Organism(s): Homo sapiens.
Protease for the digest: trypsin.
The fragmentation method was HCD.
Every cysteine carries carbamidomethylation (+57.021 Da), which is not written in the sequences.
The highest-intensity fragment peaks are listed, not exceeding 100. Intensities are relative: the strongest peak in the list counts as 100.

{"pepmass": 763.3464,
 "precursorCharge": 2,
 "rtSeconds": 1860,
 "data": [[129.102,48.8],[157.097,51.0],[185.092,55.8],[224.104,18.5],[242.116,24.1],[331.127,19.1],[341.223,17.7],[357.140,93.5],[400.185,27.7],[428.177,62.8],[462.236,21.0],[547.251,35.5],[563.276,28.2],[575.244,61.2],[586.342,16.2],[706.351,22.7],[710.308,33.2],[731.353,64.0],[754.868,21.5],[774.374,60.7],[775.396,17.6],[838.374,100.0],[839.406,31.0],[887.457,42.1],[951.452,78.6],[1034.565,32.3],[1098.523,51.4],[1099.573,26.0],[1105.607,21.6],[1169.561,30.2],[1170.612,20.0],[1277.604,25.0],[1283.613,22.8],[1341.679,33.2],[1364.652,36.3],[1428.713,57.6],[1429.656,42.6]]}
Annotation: 462.236 is y4; 563.276 is y5 +T; 710.308 is y6 +M(ox); 838.374 is y7 +Q; 951.452 is y8 +I; 1098.523 is y9 +F; 1169.561 is y10 +A; 185.092 is b2 +PS; 242.116 is b3 +G; 357.140 is b4 +D; 428.177 is b5 +A; 575.244 is b6 +F; 774.374 is y7-CH4SO; 887.457 is y8-CH4SO; 1277.604 is y12-CH4SO; 224.104 is b3-H2O; 157.097 is a2; 400.185 is a5; 547.251 is a6; 731.353 is p-CH4SO 2+; 331.127 is internal SGDA
What it could be:
#1 PSGDAFIQM(ox)TSAER (prob. 99%)
Mods: oxidation on M9
Elemental formula: C63H100N18O24S
Calculated mass: 1524.6879 Da
Precursor error: -6.3 ppm
Matched intensity: 68%
Bonds covered: 9 of 13
Protein's organism: Homo sapiens